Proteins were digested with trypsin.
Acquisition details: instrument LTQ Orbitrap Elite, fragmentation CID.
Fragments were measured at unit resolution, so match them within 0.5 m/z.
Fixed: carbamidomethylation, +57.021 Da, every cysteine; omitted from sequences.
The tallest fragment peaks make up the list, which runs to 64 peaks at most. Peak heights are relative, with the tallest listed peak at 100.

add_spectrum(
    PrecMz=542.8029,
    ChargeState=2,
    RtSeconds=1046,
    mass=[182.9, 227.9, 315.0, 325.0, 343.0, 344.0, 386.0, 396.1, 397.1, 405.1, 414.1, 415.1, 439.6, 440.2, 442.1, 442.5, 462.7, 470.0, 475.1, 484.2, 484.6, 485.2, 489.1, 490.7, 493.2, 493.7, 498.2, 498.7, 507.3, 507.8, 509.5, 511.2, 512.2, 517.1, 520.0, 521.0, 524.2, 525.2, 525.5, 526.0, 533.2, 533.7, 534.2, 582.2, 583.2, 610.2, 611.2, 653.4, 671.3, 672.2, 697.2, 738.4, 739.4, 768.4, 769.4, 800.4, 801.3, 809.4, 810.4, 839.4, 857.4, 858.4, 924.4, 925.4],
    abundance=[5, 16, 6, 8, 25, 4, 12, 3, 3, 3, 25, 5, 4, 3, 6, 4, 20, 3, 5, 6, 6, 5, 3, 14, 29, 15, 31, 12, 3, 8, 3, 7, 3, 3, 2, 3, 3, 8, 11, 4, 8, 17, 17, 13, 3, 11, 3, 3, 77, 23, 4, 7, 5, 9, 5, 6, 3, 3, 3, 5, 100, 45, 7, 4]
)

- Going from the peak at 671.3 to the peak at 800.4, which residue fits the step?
  The match is glutamate (E): gap 129.1, residue mass 129.0.

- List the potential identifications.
  VKGEPVKADAA [0.99]

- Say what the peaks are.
  396.1 [b4-H2O] | 414.1 [b4] | 415.1 [b4+i] | 462.7 [b9^2] | 475.1 [y5] | 493.7 [y10^2] | 498.2 [b10^2] | 511.2 [b5] | 512.2 [b5+i] | 533.7 [parent-H2O^2] | 610.2 [b6] | 611.2 [b6+i] | 671.3 [y7] | 672.2 [y7+i] | 738.4 [b7] | 800.4 [y8] | 801.3 [y8+i] | 809.4 [b8] | 839.4 [y9-H2O] | 857.4 [y9] | 858.4 [y9+i] | 924.4 [b9] | 925.4 [b9+i]

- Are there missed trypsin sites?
  No cut occurred after K2 and K7, so the count is 2.

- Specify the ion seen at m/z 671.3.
  The ion at m/z 671.3 is y7, corresponding to the last 7 residues (PVKADAA), charge 1+.

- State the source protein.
  Sec translocon accessory complex subunit YajC (A4A59_04475, A0A154IA03, Rhizobium leguminosarum), residues 105 to 115 (other genes whose proteins hold it: 4).

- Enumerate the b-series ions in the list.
  b4, b5, b6, b7, b8, b9 and b10.